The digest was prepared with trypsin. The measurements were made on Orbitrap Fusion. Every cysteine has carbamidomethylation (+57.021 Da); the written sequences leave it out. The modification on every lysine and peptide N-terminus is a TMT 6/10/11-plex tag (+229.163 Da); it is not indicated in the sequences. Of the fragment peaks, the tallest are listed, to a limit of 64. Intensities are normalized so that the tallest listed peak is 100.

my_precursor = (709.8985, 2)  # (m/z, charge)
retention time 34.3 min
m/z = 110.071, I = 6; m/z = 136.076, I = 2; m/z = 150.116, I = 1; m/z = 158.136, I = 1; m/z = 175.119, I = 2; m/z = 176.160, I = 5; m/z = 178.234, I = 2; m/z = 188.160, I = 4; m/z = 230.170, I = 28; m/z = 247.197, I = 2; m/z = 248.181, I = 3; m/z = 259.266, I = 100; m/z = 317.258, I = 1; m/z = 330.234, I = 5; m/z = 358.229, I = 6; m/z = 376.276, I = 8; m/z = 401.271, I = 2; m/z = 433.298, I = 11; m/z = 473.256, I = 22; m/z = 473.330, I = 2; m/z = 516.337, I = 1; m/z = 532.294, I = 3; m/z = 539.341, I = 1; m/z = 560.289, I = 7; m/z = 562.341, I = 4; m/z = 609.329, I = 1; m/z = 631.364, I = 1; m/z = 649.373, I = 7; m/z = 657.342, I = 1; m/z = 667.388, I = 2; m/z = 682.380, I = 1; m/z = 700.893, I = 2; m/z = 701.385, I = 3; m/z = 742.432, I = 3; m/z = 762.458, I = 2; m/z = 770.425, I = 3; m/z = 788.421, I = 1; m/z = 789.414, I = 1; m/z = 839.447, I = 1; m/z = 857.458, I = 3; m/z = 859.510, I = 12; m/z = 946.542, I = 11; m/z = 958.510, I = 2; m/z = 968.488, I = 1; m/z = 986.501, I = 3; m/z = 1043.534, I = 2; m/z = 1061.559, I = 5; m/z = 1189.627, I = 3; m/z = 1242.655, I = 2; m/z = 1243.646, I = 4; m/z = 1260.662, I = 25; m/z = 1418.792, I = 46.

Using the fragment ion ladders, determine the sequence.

With a charge of 2+, the precursor at m/z 709.8985 amounts to 1417.782 Da as a neutral molecule.

y series, C-terminal end first, starting from the mass of water plus a proton (19.018):
y1 376.276: +357.258 = K(+229.16)
y2 433.298: +57.022 = G
y3 562.341: +129.043 = E
y4 649.373: +87.032 = S
y5 762.458: +113.085 = L/I
y6 859.510: +97.052 = P
y7 946.542: +87.032 = S
y8 1061.559: +115.017 = D
Between the last y ion and the whole peptide (MH+): 357.23 = Q with the terminal +229.16

b series read N-terminus first; origin at a proton (1.007):
b1 358.229: +357.222 = Q with the terminal +229.16
b2 473.256: +115.027 = D
b3 560.289: +87.033 = S
b4 657.342: +97.053 = P
b5 770.425: +113.083 = L/I
b6 857.458: +87.033 = S
b7 986.501: +129.043 = E
Between the last b ion and the whole peptide (MH+ - H2O): 414.28 = a gap consistent with G + K(+229.16)

The spectrum matches QDSPLSEGK, whose calculated mass is 1417.782 Da. The ladders do not distinguish L from I.

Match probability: 99%
Annotation:
mz,ion
1418.792,prec
230.170,whole tag
473.256,b2
859.510,y6
946.542,y7
433.298,y2
376.276,y1
560.289,b3
649.373,y4
358.229,b1
1061.559,y8
330.234,a1
562.341,y3
770.425,b5
701.385,prec-17^2
986.501,b7
857.458,b6
742.432,a5
532.294,a3
700.893,prec-18^2
762.458,y5
958.510,a7
839.447,b6-18
657.342,b4
631.364,y4-18
968.488,b7-18